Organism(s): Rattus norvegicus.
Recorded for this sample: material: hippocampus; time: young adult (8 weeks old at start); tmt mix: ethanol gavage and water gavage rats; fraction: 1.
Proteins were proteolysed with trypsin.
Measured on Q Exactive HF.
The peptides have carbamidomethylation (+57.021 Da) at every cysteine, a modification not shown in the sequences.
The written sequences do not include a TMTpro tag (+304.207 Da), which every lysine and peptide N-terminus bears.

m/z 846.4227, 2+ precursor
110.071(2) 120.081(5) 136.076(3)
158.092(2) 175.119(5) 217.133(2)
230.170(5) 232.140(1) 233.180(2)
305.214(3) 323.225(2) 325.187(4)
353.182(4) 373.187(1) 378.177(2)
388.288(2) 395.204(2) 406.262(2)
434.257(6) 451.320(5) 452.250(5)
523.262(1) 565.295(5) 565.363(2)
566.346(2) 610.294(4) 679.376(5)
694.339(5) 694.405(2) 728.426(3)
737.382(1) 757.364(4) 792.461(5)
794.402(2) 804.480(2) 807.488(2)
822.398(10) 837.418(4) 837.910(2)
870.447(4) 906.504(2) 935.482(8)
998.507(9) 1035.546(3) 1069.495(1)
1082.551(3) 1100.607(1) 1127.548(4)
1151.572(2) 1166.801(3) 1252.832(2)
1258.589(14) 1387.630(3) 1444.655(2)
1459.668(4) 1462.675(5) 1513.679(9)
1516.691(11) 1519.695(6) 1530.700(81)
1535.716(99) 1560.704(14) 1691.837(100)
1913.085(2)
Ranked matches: {"EMEQLFSQYGR": "firm"}
Molecular formula: C68[13C]7H115N17[15N]2O23S
Bonds covered: 10 of 10
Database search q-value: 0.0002
Protein match: ELAV-like protein (Elavl3, A0A8I6ATM0)
Protein's organism: Rattus norvegicus
Precursor neutral mass: 1690.831 Da
Order not shown by the fragments: none
Peak annotations:
m/z 175.119: y1
m/z 232.140: y2
m/z 395.204: y3
m/z 523.262: y4
m/z 610.294: y5
m/z 757.364: y6
m/z 870.447: y7
m/z 998.507: y8
m/z 1127.548: y9
m/z 1258.589: y10
m/z 434.257: b1
m/z 565.295: b2
m/z 694.339: b3
m/z 822.398: b4
m/z 935.482: b5
m/z 1082.551: b6
m/z 158.092: y1-NH3
m/z 378.177: y3-NH3
m/z 1151.572: b7-H2O
m/z 406.262: a1
m/z 794.402: a4
m/z 837.418: precursor-H2O^2+
m/z 837.910: precursor-NH3^2+
m/z 1691.837: precursor
m/z 120.081: immonium F
m/z 136.076: immonium Y
m/z 305.214: intact tag